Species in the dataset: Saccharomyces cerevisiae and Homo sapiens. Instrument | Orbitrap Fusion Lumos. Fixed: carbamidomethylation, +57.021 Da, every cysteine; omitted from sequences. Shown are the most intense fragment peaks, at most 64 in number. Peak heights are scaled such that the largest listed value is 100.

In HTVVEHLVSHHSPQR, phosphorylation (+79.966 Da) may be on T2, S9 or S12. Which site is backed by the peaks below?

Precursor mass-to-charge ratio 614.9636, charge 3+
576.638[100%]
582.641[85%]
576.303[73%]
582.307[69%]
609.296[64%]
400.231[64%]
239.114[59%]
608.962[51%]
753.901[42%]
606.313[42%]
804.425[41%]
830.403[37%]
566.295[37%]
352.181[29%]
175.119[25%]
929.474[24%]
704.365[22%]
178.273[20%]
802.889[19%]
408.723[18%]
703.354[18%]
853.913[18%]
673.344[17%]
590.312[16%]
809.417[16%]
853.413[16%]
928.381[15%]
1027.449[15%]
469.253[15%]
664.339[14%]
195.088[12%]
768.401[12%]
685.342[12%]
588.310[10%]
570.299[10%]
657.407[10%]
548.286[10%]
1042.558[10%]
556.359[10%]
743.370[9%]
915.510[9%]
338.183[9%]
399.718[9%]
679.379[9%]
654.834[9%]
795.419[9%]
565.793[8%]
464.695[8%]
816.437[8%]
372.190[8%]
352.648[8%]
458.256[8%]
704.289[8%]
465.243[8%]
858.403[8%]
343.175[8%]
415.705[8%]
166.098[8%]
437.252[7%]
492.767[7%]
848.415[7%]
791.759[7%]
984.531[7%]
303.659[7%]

Answer: S12 (HTVVEHLVSHHS[Phospho]PQR). Ion evidence (y5++ at 352.648, b10++ at 570.299 and y5 at 704.289) fits S12, not S9. S12, not T2, is consistent with b2 at 239.114, b6++ at 352.181 and b5 at 566.295.

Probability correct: 0.99
Assignments: 175.12 (y1), 239.11 (b2), 303.66 (y5-H3PO4++), 338.18 (b3), 343.18 (b6-H2O++), 352.18 (b6++), 352.65 (y5++), 372.19 (y6-H3PO4++), 399.72 (b7-H2O++), 400.23 (y3), 408.72 (b7++), 415.71 (y7-H3PO4++), 437.25 (b4), 458.26 (b8++), 464.70 (y7++), 465.24 (y8-H3PO4++), 469.25 (y4-H3PO4), 492.77 (b9-H2O++), 548.29 (b5-H2O), 566.30 (b5), 570.30 (b10++), 582.31 (parent-H3PO4+++), 582.64 (parent-H3PO4+++ M+1), 590.31 (y10-H3PO4++), 606.31 (y5-H3PO4), 608.96 (parent-H2O+++), 609.30 (parent-H2O+++ M+1), 654.83 (y11-H3PO4++), 673.34 (b12-H3PO4++), 685.34 (b6-H2O), 703.35 (b6), 704.29 (y5), 704.37 (y12-H3PO4++), 743.37 (y6-H3PO4), 753.90 (y13-H3PO4++), 802.89 (y13++), 804.43 (y14-H3PO4++), 816.44 (b7), 830.40 (y7-H3PO4), 853.41 (y14++), 853.91 (y14++ M+1), 915.51 (b8), 928.38 (y7), 929.47 (y8-H3PO4), 984.53 (b9-H2O), 1027.45 (y8), 1042.56 (y9-H3PO4)